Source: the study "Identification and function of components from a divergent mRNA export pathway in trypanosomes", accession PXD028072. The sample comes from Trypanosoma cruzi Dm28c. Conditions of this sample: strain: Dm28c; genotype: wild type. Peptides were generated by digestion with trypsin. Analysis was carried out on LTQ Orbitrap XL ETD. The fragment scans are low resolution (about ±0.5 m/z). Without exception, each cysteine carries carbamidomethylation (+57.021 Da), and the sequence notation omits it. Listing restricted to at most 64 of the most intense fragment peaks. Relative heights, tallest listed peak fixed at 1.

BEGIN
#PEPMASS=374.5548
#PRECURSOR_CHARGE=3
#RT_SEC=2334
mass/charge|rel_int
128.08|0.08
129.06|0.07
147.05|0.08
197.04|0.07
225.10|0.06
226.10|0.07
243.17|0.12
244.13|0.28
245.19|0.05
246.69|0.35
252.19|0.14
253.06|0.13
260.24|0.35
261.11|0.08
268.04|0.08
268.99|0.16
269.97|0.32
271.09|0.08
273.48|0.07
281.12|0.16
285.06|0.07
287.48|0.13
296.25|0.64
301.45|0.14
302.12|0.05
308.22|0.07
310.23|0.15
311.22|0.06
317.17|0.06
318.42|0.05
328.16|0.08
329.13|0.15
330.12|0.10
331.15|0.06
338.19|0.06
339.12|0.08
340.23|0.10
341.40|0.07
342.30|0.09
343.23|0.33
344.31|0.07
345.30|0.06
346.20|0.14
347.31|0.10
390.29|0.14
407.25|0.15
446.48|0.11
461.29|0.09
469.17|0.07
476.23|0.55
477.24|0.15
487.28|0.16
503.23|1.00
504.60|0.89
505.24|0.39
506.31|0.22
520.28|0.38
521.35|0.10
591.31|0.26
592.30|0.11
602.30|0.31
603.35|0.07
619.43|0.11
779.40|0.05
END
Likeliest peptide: LGHVLVCVPK, 99%
Mods: only the fixed ones
Calculated mass: 1120.6427 Da
Precursor error: -0.1 ppm
Peak labels: 503.23 = y4 | 504.60 = y9^2+ | 476.23 = y8^2+ | 520.28 = b5 | 343.23 = y3 | 602.30 = y5 | 244.13 = y2 | 310.23 = b6^2+ | 407.25 = b4 | 390.29 = b7^2+ | 301.45 = b6-H2O^2+ or y5^2+ | 619.43 = b6 | 521.35 = b5 M+1 | 147.05 = y1 | 308.22 = b3 | 603.35 = y5 M+1 | 226.10 = y2-H2O | 779.40 = b7